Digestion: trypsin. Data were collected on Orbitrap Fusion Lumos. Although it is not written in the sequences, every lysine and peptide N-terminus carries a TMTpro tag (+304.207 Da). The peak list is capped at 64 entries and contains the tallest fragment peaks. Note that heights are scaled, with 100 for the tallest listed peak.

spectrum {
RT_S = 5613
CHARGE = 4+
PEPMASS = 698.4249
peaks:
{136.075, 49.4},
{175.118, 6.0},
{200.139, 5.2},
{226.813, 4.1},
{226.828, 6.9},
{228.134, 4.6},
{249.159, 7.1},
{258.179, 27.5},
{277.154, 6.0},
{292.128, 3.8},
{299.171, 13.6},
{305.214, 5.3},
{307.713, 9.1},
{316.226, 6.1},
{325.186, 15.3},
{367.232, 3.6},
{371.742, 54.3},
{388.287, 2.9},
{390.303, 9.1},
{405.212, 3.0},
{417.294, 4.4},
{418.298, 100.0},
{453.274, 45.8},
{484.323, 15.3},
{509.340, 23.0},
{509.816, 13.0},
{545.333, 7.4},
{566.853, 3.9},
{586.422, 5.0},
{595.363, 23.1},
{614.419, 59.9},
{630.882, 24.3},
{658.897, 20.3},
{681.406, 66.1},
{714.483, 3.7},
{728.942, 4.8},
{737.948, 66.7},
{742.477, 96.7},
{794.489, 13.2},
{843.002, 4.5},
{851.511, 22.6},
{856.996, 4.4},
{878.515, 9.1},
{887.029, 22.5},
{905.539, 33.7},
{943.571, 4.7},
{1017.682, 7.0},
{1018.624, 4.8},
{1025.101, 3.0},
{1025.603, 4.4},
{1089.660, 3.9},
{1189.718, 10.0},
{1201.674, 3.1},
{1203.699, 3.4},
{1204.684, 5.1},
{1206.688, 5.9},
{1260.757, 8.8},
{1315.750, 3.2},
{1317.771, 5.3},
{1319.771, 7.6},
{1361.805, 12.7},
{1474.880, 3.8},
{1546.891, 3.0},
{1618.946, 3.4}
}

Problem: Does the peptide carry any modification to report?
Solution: Nope.

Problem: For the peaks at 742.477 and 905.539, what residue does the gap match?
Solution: A difference of 163.062 is observed; it matches tyrosine (Y), residue mass 163.063.

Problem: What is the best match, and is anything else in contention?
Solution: IPVQYLANLLTAGDTKPVLR
P(correct): 0.99

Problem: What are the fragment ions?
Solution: y1 = 175.118 | y4 = 484.323 | y6(2+) = 509.340 | y7(2+) = 566.853 | y8 = 1189.718 | y8(2+) = 595.363 | y9 = 1260.757 | y9(2+) = 630.882 | y10 = 1361.805 | y10(2+) = 681.406 | y11 = 1474.880 | y11(2+) = 737.948 | y12(2+) = 794.489 | y13(2+) = 851.511 | y14(2+) = 887.029 | y15(2+) = 943.571 | y16(2+) = 1025.101 | b1 = 418.298 | b3 = 614.419 | b4 = 742.477 | b5 = 905.539 | b6 = 1018.624 | b7 = 1089.660 | b8 = 1203.699 | y11-H2O(2+) = 728.942 | y13-NH3(2+) = 843.002 | y14-NH3(2+) = 878.515 | a1 = 390.303 | a3 = 586.422 | a4 = 714.483 | int. VQ-CO = 200.139 | int. VQ = 228.134 | int. YL-CO = 249.159 | int. YL = 277.154 | int. QY = 292.128 | int. LAN = 299.171 | int. PVQ = 325.186 | int. QYL = 405.212 | imm Y = 136.075 | cleaved tag = 305.214 | y16(2+) iso1 = 1025.603

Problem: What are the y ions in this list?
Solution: y1, y4, y6, y7, y8, y9, y10, y11, y12, y13, y14, y15 and y16.

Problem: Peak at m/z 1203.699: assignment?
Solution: m/z 1203.699 = b8; the first 8 residues (IPVQYLAN), charge 1+.

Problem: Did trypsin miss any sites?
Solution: No missed sites.

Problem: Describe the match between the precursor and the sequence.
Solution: Expected m/z 698.4239; deviation +1.5 ppm.